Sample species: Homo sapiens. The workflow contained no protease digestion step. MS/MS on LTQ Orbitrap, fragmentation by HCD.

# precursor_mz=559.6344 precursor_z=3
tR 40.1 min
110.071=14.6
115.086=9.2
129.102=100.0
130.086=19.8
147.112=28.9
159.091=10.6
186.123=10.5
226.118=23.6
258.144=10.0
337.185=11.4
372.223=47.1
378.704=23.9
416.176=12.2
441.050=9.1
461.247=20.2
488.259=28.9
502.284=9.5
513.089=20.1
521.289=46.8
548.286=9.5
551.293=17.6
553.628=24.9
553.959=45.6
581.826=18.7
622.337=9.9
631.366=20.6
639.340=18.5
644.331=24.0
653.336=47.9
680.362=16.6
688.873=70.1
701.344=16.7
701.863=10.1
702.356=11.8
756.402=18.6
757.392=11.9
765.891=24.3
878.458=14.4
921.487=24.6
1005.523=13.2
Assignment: DGKDVLRHPTWPQK
ID confidence: very high, 99%
Other possibilities: none in contention
Modifications: none; Intensity explained: 80%; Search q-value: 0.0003; Protein's organism: Homo sapiens; Order not fixed by the main ion series: L6-H8, P9-W11
Annotated peaks:
  147.112 y(1) +K
  372.223 y(3) +PQ
  756.402 y(6) +PTW
  378.704 y(6)(2+)
  581.826 y(9)(2+) +LRH
  631.366 y(10)(2+) +V
  688.873 y(11)(2+) +D
  502.284 y(12)(3+) +K
  521.289 y(13)(3+) +G
  416.176 b(4)
  921.487 b(8)
  461.247 b(8)(2+)
  653.336 b(11)(2+) +PTW
  701.863 b(12)(2+) +P
  765.891 b(13)(2+) +Q
  129.102 y(1)-H2O
  130.086 y(1)-NH3
  258.144 y(2)-NH3
  680.362 y(11)-NH3(2+)
  551.293 b(10)-H2O(2+)
  644.331 b(11)-H2O(2+)
  553.628 p-H2O(3+)
  553.959 p-NH3(3+)
  186.123 internal-GK
  226.118 internal-PQ
  110.071 imm(H)
  159.091 imm(W)